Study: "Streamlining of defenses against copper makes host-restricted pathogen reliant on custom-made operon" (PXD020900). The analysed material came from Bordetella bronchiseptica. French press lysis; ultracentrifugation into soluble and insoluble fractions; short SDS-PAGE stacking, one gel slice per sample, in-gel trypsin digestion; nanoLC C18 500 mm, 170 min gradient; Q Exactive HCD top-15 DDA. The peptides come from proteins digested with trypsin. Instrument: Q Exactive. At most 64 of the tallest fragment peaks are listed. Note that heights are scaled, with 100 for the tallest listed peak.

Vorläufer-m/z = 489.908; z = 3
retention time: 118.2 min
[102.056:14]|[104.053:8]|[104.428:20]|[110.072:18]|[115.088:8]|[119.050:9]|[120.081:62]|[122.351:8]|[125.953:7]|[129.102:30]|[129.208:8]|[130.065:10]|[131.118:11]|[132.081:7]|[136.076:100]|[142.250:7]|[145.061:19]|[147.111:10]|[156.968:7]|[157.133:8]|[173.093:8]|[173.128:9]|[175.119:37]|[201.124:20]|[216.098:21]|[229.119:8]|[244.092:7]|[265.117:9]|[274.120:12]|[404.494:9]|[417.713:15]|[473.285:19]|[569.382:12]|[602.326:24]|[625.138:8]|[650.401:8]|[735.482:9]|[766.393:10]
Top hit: SGALTDSAYENAIR, 0.90
Mods: none | Theoretical neutral mass: 1466.7001 Da | Share of listed intensity explained: 38% | Backbone bonds with an ion: 5 of 13 | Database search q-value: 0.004 | Organism: Bordetella bronchiseptica | Stretches of unproven order: S1-G2, L4-Y9, N11-I13
Peak annotations:
ion	m/z
immonium E	102.06
immonium Y	136.08
b2	145.06
y1	175.12
b3	216.10
y4	473.29
y5	602.33